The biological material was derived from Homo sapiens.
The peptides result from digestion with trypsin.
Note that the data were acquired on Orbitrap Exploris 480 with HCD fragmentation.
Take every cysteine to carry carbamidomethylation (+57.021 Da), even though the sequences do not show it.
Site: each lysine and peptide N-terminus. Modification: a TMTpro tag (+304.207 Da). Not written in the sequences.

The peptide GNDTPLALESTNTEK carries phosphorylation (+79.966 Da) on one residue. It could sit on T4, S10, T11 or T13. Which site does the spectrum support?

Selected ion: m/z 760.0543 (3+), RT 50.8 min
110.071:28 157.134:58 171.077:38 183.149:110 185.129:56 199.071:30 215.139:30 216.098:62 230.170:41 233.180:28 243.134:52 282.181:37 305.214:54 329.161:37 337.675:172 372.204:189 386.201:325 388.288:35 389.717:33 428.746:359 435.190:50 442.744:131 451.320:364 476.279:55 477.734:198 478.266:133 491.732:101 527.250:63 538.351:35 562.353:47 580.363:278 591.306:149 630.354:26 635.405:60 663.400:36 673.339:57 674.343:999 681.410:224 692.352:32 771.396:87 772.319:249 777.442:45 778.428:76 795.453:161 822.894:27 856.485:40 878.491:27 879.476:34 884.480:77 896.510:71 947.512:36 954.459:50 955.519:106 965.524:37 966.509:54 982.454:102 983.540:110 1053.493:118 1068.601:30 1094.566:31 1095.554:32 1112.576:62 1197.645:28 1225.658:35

Modification at T4 explains b4 at 772.319, y6 at 983.540 and b7 at 1053.493; modification at S10 does not. b4 at 772.319, y6 at 983.540 and b7 at 1053.493 can be explained by T4 but not by T11. The modification must be on T4, not on T13, to fit y3 at 681.410, b4 at 772.319 and b7 at 1053.493. The answer is T4, corresponding to GNDT(+79.97)PLALESTNTEK.

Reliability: secure, 99%
Annotation:
* 157.13 = internal LA-CO
* 185.13 = internal LA
* 215.14 = internal LE-CO
* 216.10 = internal TN
* 243.13 = internal LE
* 282.18 = internal PLA
* 305.21 = cleaved tag
* 389.72 = y4-NH3 2+
* 451.32 = y1
* 476.28 = b2
* 562.35 = y2-H2O
* 580.36 = y2
* 591.31 = b3
* 663.40 = y3-H2O
* 674.34 = b4-H3PO4
* 681.41 = y3
* 771.40 = b5-H3PO4
* 772.32 = b4
* 777.44 = y4-H2O
* 778.43 = y4-NH3
* 795.45 = y4
* 878.49 = y5-H2O
* 879.48 = y5-NH3
* 884.48 = b6-H3PO4
* 954.46 = a6
* 955.52 = b7-H3PO4
* 965.52 = y6-H2O
* 966.51 = y6-NH3
* 982.45 = b6
* 983.54 = y6
* 1053.49 = b7
* 1068.60 = b8-H3PO4
* 1094.57 = y7-H2O
* 1095.55 = y7-NH3
* 1112.58 = y7
* 1197.65 = b9-H3PO4
* 1225.66 = y8